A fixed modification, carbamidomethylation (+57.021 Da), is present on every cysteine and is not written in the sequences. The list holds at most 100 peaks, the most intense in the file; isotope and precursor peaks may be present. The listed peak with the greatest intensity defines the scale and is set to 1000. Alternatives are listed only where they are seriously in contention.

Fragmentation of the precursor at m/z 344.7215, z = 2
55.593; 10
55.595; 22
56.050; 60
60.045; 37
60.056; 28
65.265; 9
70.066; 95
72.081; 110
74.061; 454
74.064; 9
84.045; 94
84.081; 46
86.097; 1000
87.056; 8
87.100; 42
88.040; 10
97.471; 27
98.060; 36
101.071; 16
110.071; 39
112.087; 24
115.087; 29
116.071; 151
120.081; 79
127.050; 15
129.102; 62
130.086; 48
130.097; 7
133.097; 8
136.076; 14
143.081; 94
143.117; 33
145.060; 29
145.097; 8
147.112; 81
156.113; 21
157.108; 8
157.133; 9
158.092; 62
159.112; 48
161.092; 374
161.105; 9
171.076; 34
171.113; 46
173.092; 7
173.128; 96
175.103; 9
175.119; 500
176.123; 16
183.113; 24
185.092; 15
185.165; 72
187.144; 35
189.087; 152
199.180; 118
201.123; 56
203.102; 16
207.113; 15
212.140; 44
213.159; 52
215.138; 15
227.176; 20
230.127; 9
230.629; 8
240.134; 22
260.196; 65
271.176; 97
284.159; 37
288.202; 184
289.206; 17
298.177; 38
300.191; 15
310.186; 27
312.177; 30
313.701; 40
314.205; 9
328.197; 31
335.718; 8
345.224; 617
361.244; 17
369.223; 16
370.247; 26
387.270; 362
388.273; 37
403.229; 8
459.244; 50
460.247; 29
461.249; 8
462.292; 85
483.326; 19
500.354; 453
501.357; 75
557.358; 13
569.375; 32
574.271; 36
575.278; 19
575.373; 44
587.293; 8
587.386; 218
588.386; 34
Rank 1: AAKVATK (0.80)
Measured neutral mass: 687.428 Da
Fragment matches: y1 (147.112), b2 (143.081), b3 (271.176), b4 (370.247), y1-H2O (129.102), y1-NH3 (130.086), y4-NH3(2+) (201.123), b5-H2O(2+) (212.140), a2 (115.087), precursor-H2O(2+) (335.718), V immonium (72.081), T immonium (74.061), K-NH3 immonium (84.081)

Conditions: Source species: Mus musculus. The protease here was trypsin. Setup: Q Exactive Plus, HCD.